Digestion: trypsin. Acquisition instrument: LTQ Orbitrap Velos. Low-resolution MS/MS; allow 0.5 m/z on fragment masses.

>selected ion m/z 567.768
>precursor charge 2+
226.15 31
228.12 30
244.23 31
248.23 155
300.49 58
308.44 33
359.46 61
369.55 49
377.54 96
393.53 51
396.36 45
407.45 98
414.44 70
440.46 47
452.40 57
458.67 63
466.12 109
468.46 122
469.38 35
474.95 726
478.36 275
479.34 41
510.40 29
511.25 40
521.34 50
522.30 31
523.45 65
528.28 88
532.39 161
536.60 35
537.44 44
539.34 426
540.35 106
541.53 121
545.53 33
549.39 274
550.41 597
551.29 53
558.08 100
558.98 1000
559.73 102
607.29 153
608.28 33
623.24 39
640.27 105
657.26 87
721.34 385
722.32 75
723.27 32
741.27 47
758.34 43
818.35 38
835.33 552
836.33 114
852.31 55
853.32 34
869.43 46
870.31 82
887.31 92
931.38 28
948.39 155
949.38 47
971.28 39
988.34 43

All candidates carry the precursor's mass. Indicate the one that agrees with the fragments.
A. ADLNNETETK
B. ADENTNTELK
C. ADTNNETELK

A (ADLNNETETK).

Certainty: 99%
Annotated peaks: y2 at 248.23, y8(2+) at 474.95, y4 at 478.36, y4+i at 479.34, b5-17 at 511.25, b5 at 528.28, y9(2+) at 532.39, precursor-18(2+) at 558.98, y5 at 607.29, y5+i at 608.28, b6-17 at 640.27, b6 at 657.26, y6 at 721.34, y6+i at 722.32, b7-17 at 741.27, b7 at 758.34, y7-17 at 818.35, y7 at 835.33, y7+i at 836.33, b8-18 at 869.43, b8-17 at 870.31, b8 at 887.31, y8-17 at 931.38, y8 at 948.39, y8+i at 949.38, b9 at 988.34